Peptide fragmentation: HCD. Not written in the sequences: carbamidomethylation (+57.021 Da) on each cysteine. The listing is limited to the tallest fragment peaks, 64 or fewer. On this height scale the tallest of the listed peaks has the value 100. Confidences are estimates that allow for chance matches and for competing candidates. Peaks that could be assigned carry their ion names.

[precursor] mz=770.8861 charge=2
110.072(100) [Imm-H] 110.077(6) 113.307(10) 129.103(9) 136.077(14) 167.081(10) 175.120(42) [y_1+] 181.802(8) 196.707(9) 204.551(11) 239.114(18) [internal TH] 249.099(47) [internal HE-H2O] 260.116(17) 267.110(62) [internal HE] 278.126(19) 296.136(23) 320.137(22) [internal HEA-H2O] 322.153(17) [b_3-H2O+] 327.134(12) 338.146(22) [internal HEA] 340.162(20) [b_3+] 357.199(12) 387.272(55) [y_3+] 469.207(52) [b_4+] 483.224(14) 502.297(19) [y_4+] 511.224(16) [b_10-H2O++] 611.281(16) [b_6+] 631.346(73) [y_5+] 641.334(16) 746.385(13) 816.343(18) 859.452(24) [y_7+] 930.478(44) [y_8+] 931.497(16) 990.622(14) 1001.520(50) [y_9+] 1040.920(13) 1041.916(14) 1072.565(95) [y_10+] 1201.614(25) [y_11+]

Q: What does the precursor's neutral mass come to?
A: Evaluating 2 × (m/z − 1.00728) gives 1539.758 Da.

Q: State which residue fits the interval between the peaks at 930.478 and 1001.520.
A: The step is 71.042; alanine (A) has residue mass 71.037 and matches it.

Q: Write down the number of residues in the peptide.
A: It has 14 residues.

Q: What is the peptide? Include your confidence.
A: TTHEAAAIDEDVLR 0.99

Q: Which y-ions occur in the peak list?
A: y1, y3, y4, y5, y7, y8, y9, y10 and y11.